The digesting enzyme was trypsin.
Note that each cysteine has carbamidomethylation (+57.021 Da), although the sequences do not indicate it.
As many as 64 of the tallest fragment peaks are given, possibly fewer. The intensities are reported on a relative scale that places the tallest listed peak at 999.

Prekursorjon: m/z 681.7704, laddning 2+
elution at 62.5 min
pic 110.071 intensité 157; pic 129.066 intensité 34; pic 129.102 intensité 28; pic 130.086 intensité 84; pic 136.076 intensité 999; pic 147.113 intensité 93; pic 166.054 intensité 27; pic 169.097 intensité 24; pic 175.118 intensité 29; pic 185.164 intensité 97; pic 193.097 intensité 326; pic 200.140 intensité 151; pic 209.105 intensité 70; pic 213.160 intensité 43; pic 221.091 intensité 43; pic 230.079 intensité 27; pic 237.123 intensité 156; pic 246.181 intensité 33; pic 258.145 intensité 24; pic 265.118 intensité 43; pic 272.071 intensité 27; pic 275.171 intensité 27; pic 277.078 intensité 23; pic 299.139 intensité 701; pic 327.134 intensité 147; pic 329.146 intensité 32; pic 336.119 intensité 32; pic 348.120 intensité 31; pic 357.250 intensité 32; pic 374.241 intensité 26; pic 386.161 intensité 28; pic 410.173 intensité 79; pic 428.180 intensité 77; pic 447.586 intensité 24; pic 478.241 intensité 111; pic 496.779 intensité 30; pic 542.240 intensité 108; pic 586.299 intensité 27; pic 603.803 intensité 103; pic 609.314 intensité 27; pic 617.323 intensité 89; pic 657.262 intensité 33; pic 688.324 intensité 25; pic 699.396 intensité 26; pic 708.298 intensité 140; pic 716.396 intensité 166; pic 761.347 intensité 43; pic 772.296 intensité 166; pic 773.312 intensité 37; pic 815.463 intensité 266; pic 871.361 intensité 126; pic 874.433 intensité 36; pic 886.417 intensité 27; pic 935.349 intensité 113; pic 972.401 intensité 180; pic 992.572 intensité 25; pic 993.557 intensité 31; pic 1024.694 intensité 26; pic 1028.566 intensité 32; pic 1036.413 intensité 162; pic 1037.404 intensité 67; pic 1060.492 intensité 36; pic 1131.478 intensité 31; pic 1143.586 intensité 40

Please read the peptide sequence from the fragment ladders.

From precursor m/z 681.7704 and charge 2+, the neutral mass comes to 1361.526 Da.

In the y series, reading runs from the C-terminus and begins at water plus a proton (19.018):
y1 175.118: +156.100 = R
y 542.240: +367.122 = a stretch that the mass alone does not identify
y 657.262: +115.022 = D
y 772.296: +115.034 = D
y 935.349: +163.053 = Y
y 1036.413: +101.064 = T
Final y -> MH+: 326.12 = a gap consistent with Y + Y

Start at 1.007 (a proton) and follow the b series from the N-terminus:
b2 327.134: +326.127 = a gap consistent with Y + Y
b3 428.180: +101.046 = T

Putting the steps together: [326.127]TYDD[367.122]R. This is not a full sequence.

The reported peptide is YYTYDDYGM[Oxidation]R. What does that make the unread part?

YY accounts for the 326.127 gap (calc. 326.127).
YGM[Oxidation] accounts for the 367.122 gap (calc. 367.120).
The peptide's calculated mass is 1361.523 Da.

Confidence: firm
Fragment annotation:
- 136.08: imm Y
- 175.12: y1
- 193.10: YG-CO internal
- 221.09: YG internal
- 237.12: YT-CO internal
- 265.12: YT internal
- 299.14: a2
- 327.13: b2
- 336.12: DYG internal
- 410.17: b3-H2O
- 428.18: b3
- 478.24: y4-CH4SO
- 542.24: y4
- 657.26: y5
- 708.30: y6-CH4SO
- 772.30: y6
- 871.36: y7-CH4SO
- 935.35: y7
- 972.40: y8-CH4SO
- 1036.41: y8